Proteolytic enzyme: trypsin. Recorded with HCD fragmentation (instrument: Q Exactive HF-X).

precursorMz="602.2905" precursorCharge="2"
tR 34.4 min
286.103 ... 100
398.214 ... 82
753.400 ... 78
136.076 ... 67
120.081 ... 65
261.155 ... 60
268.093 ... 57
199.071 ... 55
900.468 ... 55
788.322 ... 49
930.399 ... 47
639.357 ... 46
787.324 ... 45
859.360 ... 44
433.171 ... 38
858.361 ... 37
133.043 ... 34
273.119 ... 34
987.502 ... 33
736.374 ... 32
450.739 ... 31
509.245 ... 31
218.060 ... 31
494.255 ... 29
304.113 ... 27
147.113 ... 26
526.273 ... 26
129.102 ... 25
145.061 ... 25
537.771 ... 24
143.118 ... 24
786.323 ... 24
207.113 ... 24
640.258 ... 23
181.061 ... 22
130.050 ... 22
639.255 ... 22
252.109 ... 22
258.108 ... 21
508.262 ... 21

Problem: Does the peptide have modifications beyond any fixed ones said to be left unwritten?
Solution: Yes, it bears acetylation on the N-terminus.

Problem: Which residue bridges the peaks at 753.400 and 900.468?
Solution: Gap: 147.068 | Match: phenylalanine (F) | Residue mass: 147.068

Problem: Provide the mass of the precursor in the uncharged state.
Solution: 1202.566 Da, which is the difference m/z − 1.00728 multiplied by 2.

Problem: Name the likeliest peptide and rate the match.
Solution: [Acetyl]-SSSFNLQHNK (secure, 99%)

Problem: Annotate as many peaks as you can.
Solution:
y1 147.113
y2 261.155
y3 398.214
y4 526.273
y5 639.357
y6 753.400
y7 900.468
y7++ 450.739
y8 987.502
y8++ 494.255
y9++ 537.771
b1 130.050
b3 304.113
y1-H2O 129.102
y4-H2O 508.262
y4-NH3 509.245
y6-NH3 736.374
b2-H2O 199.071
b3-H2O 286.103
b4-H2O 433.171
internal HN 252.109
immonium F 120.081

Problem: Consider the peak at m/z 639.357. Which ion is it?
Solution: The peak at m/z 639.357 is the ion y5, which here means the last 5 residues (LQHNK), charge 1+.

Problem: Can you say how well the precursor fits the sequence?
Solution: The calculated value is m/z 602.2913, and the resulting error is -1.3 ppm.

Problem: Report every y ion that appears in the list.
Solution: y1, y2, y3, y4, y5, y6, y7, y8 and y9.